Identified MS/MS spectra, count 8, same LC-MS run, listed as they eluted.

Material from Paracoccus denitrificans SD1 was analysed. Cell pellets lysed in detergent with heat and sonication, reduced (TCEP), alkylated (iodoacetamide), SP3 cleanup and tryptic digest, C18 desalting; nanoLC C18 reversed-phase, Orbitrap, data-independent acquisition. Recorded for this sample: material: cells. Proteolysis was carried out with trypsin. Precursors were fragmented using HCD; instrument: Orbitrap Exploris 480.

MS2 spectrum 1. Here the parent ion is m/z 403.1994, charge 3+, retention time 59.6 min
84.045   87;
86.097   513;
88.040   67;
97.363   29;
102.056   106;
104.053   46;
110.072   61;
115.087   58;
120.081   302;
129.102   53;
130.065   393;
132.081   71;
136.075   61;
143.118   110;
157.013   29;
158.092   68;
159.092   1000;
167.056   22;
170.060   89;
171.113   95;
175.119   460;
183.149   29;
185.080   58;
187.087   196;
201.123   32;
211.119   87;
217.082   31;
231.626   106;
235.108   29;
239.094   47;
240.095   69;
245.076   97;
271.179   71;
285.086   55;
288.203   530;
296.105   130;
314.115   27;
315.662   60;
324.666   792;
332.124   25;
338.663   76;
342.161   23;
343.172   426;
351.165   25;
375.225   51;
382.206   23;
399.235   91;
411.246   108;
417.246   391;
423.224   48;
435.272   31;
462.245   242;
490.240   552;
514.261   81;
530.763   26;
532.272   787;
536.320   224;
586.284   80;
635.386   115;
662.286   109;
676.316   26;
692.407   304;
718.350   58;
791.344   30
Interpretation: ARDFWDELR (confidence 99%)
Interpreted peaks: 84.05 (Imm-E-H2O) | 86.10 (Imm-L/I) | 88.04 (Imm-D) | 102.06 (Imm-E) | 120.08 (Imm-F) | 158.09 (y1-NH3+) | 159.09 (Imm-W) | 175.12 (y1+) | 211.12 (b2-NH3+) | 217.08 (internal DE-CO) | 245.08 (internal DE) | 271.18 (y2-NH3+) | 288.20 (y2+) | 338.66 (b5++) | 343.17 (b3+) | 351.17 (y5-NH3++) | 399.24 (y3-H2O+) | 417.25 (y3+) | 462.25 (a4+) | 490.24 (b4+) | 514.26 (y4-H2O+) | 532.27 (y4+) | 676.32 (b5+) | 718.35 (y5+) | 791.34 (b6+)

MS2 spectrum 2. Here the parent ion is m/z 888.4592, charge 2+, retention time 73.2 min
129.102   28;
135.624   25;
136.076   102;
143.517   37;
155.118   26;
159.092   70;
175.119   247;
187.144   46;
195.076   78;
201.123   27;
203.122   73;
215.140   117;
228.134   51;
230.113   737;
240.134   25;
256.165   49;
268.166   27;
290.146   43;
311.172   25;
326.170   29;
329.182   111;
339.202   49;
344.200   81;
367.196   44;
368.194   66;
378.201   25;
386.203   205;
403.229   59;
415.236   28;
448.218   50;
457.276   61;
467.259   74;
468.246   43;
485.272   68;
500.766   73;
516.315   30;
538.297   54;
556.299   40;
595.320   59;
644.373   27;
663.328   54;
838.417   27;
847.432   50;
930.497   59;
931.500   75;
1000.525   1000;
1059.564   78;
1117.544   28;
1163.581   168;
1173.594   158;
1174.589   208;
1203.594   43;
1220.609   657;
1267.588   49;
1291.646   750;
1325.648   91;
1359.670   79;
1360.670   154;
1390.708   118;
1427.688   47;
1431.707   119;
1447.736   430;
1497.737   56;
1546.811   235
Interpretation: TQVGVAGYPMQQILDR (confidence 99%)
Interpreted peaks: 136.08 (Imm-Y) | 175.12 (y1+) | 228.13 (internal QV) | 230.11 (b2+) | 256.17 (internal VGV) | 290.15 (y2+) | 311.17 (b3-H2O+) | 329.18 (b3+) | 368.19 (b4-H2O+) | 386.20 (b4+) | 403.23 (y3+) | 457.28 (a5+) | 467.26 (b5-H2O+) | 468.25 (b5-NH3+) | 485.27 (b5+) | 500.77 (y8++) | 516.32 (y4+) | 538.30 (b6-H2O+) | 595.32 (b7-H2O+) | 644.37 (y5+) | 1000.53 (y8+) | 1163.58 (y9+) | 1220.61 (y10+) | 1291.65 (y11+) | 1390.71 (y12+) | 1447.74 (y13+) | 1546.81 (y14+)

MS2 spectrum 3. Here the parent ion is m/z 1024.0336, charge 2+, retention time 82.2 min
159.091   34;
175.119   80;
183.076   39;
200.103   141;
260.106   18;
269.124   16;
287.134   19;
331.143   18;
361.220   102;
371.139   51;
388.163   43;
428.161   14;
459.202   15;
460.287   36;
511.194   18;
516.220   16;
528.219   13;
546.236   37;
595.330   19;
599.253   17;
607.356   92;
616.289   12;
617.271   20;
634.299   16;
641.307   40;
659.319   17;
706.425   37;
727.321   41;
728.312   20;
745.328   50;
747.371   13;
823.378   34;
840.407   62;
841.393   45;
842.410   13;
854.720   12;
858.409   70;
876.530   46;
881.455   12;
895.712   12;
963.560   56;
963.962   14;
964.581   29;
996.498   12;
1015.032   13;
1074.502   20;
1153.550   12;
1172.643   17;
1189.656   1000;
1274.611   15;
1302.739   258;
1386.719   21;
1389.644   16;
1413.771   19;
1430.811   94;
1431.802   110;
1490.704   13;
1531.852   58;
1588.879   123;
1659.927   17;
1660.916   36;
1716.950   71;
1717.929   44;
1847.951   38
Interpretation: AQMGAGTQLPESGLVFVSVR (confidence 99%)
Interpreted peaks: 175.12 (y1+) | 183.08 (b2-NH3+) | 200.10 (b2+) | 260.11 (internal QM) | 269.12 (internal GTQ-H2O) | 287.13 (internal GTQ) | 331.14 (b3+) | 361.22 (y3+) | 371.14 (b4-NH3+) | 388.16 (b4+) | 459.20 (b5+) | 460.29 (y4+) | 516.22 (b6+) | 595.33 (y11++) | 599.25 (b7-H2O+) | 607.36 (y5+) | 617.27 (b7+) | 706.43 (y6+) | 727.32 (b8-H2O+) | 745.33 (b8+) | 840.41 (b9-H2O+) | 841.39 (b9-NH3+) | 858.41 (b9+) | 876.53 (y8+) | 963.56 (y9+) | 1015.03 (precursor-H2O++) | 1189.66 (y11+) | 1302.74 (y12+) | 1413.77 (y13-NH3+) | 1430.81 (y13+) | 1431.80 (y13+ isotope) | 1531.85 (y14+) | 1588.88 (y15+) | 1847.95 (y18+)

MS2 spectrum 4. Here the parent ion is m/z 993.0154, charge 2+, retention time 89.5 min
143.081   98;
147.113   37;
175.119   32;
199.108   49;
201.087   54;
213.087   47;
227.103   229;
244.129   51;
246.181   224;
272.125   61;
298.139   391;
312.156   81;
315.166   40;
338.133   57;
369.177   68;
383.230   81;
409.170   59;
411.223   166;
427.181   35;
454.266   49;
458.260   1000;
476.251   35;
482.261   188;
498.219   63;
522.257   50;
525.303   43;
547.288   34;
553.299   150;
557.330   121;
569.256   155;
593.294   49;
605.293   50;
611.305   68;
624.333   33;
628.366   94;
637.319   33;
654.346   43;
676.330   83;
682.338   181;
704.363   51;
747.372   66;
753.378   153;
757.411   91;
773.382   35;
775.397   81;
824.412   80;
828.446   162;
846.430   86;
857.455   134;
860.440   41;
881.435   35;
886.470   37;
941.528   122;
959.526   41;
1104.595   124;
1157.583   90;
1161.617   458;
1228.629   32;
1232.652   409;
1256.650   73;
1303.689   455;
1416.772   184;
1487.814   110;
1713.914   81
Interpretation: AAEPEALAAGYLAEAVPDVK (confidence 99%)
Interpreted peaks: 143.08 (b2+) | 147.11 (y1+) | 199.11 (internal EP-CO) | 201.09 (internal AE) | 213.09 (internal PD) | 227.10 (internal EP) | 244.13 (a3+) | 246.18 (y2+) | 272.13 (b3+) | 298.14 (internal AEP) | 312.16 (internal VPD) | 369.18 (b4+) | 411.22 (internal PEAL) | 427.18 (internal AEPE) | 458.26 (y4+) | 482.26 (internal PEALA) | 498.22 (b5+) | 553.30 (internal PEALAA) | 557.33 (y5+) | 569.26 (b6+) | 628.37 (y6+) | 654.35 (a7+) | 682.34 (b7+) | 753.38 (b8+) | 757.41 (y7+) | 824.41 (b9+) | 828.45 (y8+) | 857.46 (y17++) | 881.44 (b10+) | 941.53 (y9+) | 1104.60 (y10+) | 1157.58 (b12+) | 1161.62 (y11+) | 1228.63 (b13+) | 1232.65 (y12+) | 1303.69 (y13+) | 1416.77 (y14+) | 1487.81 (y15+) | 1713.91 (y17+)

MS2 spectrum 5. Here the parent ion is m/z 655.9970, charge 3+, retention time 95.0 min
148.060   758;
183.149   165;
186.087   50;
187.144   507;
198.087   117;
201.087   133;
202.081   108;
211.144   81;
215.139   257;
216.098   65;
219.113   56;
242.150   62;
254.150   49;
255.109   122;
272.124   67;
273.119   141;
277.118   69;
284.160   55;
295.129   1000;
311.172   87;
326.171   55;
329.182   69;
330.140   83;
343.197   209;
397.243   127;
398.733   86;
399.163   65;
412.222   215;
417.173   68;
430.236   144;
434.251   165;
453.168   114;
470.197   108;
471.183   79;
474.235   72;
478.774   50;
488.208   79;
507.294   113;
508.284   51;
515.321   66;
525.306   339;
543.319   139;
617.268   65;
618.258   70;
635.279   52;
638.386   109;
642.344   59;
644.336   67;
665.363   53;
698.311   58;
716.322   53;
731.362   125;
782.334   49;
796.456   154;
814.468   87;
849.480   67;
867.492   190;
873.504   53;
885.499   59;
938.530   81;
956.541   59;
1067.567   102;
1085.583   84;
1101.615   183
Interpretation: TLQSILGTAAEVGSANSAFE (confidence 99%)
Interpreted peaks: 148.06 (y1+) | 186.09 (internal AN) | 187.14 (a2+) | 198.09 (internal QS-H2O) | 201.09 (internal AE) | 202.08 (internal NS) | 215.14 (b2+) | 216.10 (internal QS) | 219.11 (internal AF) | 242.15 (internal LQ) | 255.11 (internal SAN-H2O) | 272.12 (internal AAE) | 273.12 (internal SAN) | 277.12 (y2-H2O+) | 295.13 (y2+) | 311.17 (internal LQS-H2O) | 326.17 (b3-NH3+) | 329.18 (internal LQS) | 330.14 (internal GSAN) | 343.20 (b3+) | 412.22 (b4-H2O+) | 525.31 (b5-H2O+) | 638.39 (b6-H2O+) | 782.33 (y8+) | 796.46 (b8-H2O+) | 814.47 (b8+) | 867.49 (b9-H2O+) | 885.50 (b9+) | 938.53 (b10-H2O+) | 956.54 (b10+) | 1067.57 (b11-H2O+) | 1085.58 (b11+)

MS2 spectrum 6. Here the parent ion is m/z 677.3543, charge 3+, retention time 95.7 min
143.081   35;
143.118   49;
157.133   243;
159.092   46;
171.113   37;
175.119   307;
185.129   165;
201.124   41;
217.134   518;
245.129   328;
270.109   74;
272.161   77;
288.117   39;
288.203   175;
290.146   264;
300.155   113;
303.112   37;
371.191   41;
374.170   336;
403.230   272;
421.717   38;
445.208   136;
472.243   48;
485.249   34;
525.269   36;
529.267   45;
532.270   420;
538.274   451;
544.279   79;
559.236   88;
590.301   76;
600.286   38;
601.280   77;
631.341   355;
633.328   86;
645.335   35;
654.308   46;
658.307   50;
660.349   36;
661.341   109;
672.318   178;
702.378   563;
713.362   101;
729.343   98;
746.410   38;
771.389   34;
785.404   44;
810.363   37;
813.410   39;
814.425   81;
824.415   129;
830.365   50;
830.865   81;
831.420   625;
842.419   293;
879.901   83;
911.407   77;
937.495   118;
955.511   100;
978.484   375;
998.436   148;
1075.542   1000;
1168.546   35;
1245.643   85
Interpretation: LADTAAELGLPFEAVELDR (confidence 98%)
Interpreted peaks: 143.08 (internal AA) | 143.12 (internal LG-CO) | 157.13 (a2+) | 171.11 (internal LG) | 175.12 (y1+) | 185.13 (b2+) | 217.13 (internal PF-CO) | 245.13 (internal PF) | 270.11 (internal ADT-H2O) | 272.16 (a3+) | 288.12 (internal ADT) | 290.15 (y2+) | 300.16 (b3+) | 371.19 (internal AELG) | 374.17 (internal PFE) | 403.23 (y3+) | 445.21 (internal PFEA) | 472.24 (b5+) | 525.27 (b6-H2O+) | 529.27 (y9-H2O++) | 532.27 (y4+) | 538.27 (y9++) | 544.28 (internal PFEAV) | 631.34 (y5+) | 654.31 (b7-H2O+) | 672.32 (b7+) | 702.38 (y6+) | 771.39 (y14-NH3++) | 785.40 (b8+) | 813.41 (y7-H2O+) | 814.43 (a9+) | 824.42 (b9-H2O+) | 831.42 (y7+) | 842.42 (b9+) | 937.50 (b10-H2O+) | 955.51 (b10+) | 978.48 (y8+) | 1075.54 (y9+) | 1245.64 (y11+)

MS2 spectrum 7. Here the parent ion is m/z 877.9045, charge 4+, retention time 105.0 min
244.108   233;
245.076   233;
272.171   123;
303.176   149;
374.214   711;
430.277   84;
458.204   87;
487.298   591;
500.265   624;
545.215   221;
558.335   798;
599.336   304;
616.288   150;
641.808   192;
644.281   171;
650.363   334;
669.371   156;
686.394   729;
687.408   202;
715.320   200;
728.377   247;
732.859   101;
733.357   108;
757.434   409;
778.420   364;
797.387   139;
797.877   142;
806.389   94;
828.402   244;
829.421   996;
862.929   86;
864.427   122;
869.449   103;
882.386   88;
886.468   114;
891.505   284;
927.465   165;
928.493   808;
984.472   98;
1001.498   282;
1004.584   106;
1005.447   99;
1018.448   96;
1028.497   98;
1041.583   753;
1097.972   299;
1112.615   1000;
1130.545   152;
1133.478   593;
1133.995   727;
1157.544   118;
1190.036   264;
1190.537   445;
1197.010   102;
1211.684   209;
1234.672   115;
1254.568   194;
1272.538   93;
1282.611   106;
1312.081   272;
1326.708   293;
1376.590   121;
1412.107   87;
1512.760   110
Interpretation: VMGAEEGHAWGFWNALHDADALEDEAQALAQR (confidence 90%)
Interpreted peaks: 303.18 (y2+) | 374.21 (y3+) | 487.30 (y4+) | 558.34 (y5+) | 669.37 (y6-NH3+) | 686.39 (y6+) | 757.43 (y7+) | 869.45 (y8-NH3+) | 882.39 (b9+) | 886.47 (y8+) | 984.47 (y9-NH3+) | 1001.50 (y9+) | 1097.97 (b20++) | 1130.55 (y10+) | 1133.48 (b21++) | 1190.04 (b22++) | 1190.54 (b22++ isotope) | 1254.57 (b23++) | 1272.54 (b12+) | 1312.08 (b24++) | 1376.59 (b25++) | 1412.11 (b26++)
Likely also present: GWWDVALVTEVPMPR [z=2] - 244.11 (b2+) | 272.17 (y2+) | 500.27 (y4+) | 545.22 (b4+) | 599.34 (y5+) | 644.28 (b5+) | 715.32 (b6+) | 728.38 (y6+) | 828.40 (b7+) | 829.42 (y7+) | 927.47 (b8+) | 928.49 (y8+) | 1112.62 (y10+) | 1211.68 (y11+) | 1326.71 (y12+)

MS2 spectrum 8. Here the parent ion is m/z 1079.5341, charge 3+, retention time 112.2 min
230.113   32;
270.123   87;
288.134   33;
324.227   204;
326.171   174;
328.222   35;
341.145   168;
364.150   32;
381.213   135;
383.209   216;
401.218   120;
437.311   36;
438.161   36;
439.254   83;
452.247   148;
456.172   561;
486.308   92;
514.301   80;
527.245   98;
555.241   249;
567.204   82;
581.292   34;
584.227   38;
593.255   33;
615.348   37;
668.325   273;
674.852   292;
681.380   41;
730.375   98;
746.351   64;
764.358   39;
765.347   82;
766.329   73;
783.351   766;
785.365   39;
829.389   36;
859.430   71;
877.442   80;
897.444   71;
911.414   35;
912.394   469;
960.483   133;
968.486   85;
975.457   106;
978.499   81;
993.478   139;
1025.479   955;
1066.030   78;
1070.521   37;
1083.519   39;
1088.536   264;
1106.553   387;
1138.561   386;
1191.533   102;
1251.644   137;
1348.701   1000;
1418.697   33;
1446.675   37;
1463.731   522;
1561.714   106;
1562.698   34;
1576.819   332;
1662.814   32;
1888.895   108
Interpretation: WTLITDFTQPDQDVLDPLILEDSEAYAK (confidence 99%)
Interpreted peaks: 230.11 (internal TQ) | 270.12 (b2-H2O+) | 288.13 (b2+) | 324.23 (internal PLI) | 326.17 (internal LDP) | 328.22 (internal TLI) | 341.15 (internal QPD) | 364.15 (internal TDF) | 381.21 (y3+) | 383.21 (b3-H2O+) | 401.22 (b3+) | 437.31 (internal PLIL) | 439.25 (internal LDPL) | 452.25 (y4+) | 456.17 (internal PDQD) | 486.31 (a4+) | 514.30 (b4+) | 555.24 (internal PDQDV) | 581.29 (y5+) | 615.35 (b5+) | 668.33 (y6+) | 674.85 (y12++) | 681.38 (internal PLILED) | 730.38 (b6+) | 765.35 (y7-H2O+) | 766.33 (y7-NH3+) | 783.35 (y7+) | 859.43 (b7-H2O+) | 877.44 (b7+) | 912.39 (y8+) | 960.48 (b8-H2O+) | 978.50 (b8+) | 1025.48 (y9+) | 1066.03 (y19++) | 1088.54 (b9-H2O+) | 1106.55 (b9+) | 1138.56 (y10+) | 1251.64 (y11+) | 1348.70 (y12+) | 1418.70 (y25++) | 1463.73 (y13+) | 1561.71 (b13+) | 1576.82 (y14+) | 1888.90 (b16+)